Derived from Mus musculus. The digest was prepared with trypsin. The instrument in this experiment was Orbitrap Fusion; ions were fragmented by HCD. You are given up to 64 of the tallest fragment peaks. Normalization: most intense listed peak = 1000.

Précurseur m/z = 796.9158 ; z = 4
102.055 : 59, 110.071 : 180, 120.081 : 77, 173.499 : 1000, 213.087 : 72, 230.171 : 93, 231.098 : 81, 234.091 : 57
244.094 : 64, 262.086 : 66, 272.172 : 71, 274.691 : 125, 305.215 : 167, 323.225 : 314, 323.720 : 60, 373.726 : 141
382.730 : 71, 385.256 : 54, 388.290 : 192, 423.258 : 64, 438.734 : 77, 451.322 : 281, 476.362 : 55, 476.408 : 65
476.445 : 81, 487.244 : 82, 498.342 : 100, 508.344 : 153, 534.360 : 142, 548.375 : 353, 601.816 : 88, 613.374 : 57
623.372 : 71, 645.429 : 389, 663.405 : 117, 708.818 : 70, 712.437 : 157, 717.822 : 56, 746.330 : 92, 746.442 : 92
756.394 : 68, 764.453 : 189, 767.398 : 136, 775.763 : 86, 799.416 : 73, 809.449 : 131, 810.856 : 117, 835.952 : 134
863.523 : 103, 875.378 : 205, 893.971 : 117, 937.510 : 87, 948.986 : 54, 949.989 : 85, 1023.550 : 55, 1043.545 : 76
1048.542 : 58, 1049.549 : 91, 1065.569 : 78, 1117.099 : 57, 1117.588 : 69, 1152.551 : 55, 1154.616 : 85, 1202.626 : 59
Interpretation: K(tmtpro)TETVC(cam)TFQDGALVQHQQWDGK(tmtpro)
How sure: 0.95
Modified residues: a TMTpro tag on K1, carbamidomethylation on C6 and a TMTpro tag on K22
Precursor error: +2.3 ppm
Matched intensity: 35%
Bond coverage: 13 of 21
From protein: Fatty acid-binding protein 5 (Fabp5, Q05816)
Protein positions: 82-103
Taxon: Mus musculus
Order not fixed by the main ion series: K1-T2, T7-D10, G11-Q15
Peak identities: imm(E) 102.055; imm(H) 110.071; imm(F) 120.081; int. DGA 244.094; cleaved tag 305.215; b4-H2O++ 373.726; b4++ 382.730; b5-H2O++ 423.258; y1 451.322; y2 508.344; b2 534.360; y7++ 601.816; y3 623.372; b3 663.405; b4-H2O 746.442; b4 764.453; y4 809.449; y12++ 835.952; b5 863.523; y5 937.510; y14-NH3++ 948.986; b6 1023.550; y6-NH3 1048.542; y6 1065.569; y7 1202.626